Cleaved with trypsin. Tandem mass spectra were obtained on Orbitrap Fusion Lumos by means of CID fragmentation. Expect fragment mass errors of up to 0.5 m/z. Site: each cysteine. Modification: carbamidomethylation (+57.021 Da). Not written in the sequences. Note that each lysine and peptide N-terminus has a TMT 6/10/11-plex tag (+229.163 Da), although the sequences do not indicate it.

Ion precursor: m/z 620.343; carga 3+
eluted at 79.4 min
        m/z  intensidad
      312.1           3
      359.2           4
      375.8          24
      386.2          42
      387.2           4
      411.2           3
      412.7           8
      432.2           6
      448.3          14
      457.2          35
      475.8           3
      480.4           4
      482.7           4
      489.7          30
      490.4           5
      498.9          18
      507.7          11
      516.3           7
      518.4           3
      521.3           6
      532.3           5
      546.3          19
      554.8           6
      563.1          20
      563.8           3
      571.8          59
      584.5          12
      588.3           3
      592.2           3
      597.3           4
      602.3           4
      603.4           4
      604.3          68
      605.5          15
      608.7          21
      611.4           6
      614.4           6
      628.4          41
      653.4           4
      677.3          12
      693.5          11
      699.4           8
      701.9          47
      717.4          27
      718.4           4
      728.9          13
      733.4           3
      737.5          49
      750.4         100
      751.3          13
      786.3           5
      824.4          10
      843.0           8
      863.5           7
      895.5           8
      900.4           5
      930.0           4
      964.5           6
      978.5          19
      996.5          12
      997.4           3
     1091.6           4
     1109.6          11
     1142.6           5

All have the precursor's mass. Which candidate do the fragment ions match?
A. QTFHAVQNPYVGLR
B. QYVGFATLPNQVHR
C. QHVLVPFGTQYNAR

B, QYVGFATLPNQVHR. Matches (b and y ions) = 5 for A, 18 for B and 4 for C.

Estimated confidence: very strong
Peak labels:
312.1,y2+
411.2,y3+
653.4,y5+
750.4,y6+
375.8,y6++
863.5,y7+
432.2,y7++
964.5,y8+
482.7,y8++
518.4,y9++
677.3,b4+
824.4,b5+
412.7,b5++
895.5,b6+
448.3,b6++
996.5,b7+
498.9,b7++
1109.6,b8+
604.3,b9++
843.0,b13++
733.4,y6-NH3+
602.3,b3-H2O+
978.5,b7-H2O+
489.7,b7-H2O++
1091.6,b8-H2O+
546.3,b8-H2O++
997.4,b7+ 13C